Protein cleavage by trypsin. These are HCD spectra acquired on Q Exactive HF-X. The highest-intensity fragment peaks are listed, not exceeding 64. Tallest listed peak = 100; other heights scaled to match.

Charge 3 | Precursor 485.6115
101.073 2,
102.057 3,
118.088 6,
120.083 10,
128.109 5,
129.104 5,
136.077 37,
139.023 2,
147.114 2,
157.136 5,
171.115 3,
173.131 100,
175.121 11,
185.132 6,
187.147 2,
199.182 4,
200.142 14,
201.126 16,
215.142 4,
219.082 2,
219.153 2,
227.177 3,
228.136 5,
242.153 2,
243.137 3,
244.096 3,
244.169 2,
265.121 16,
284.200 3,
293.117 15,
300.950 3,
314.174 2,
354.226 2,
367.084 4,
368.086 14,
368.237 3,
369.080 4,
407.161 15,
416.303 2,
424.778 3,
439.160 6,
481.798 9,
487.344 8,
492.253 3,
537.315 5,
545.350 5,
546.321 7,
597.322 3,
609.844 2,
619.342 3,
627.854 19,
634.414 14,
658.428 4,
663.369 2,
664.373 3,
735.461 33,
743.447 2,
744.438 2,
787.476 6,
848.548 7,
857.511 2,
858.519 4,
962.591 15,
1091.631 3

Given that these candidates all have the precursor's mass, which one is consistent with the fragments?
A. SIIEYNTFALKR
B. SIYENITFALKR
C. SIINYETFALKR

B fits best.

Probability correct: 99%
Fragment annotation:
  173.131 a2
  136.077 Y immonium
  735.461 y6
  627.854 y10²⁺
  265.121 internal-YE-CO
  201.126 b2
  293.117 internal-YE
  407.161 internal-YEN
  962.591 y8
  634.414 y5
  200.142 y3-NH3²⁺
  175.121 y1
  120.083 F immonium
  481.798 y8²⁺
  487.344 y4
  546.321 y9²⁺
  848.548 y7
  185.132 internal-AL
  157.136 internal-AL-CO
  537.315 y9-H2O²⁺
  228.136 internal-NI
  215.142 internal-IT
  1091.631 y9
  368.237 y6²⁺
  424.778 y7²⁺
  244.096 internal-EN
  619.342 y10-NH3²⁺
  102.057 E immonium
  416.303 y3
  187.147 internal-IT-CO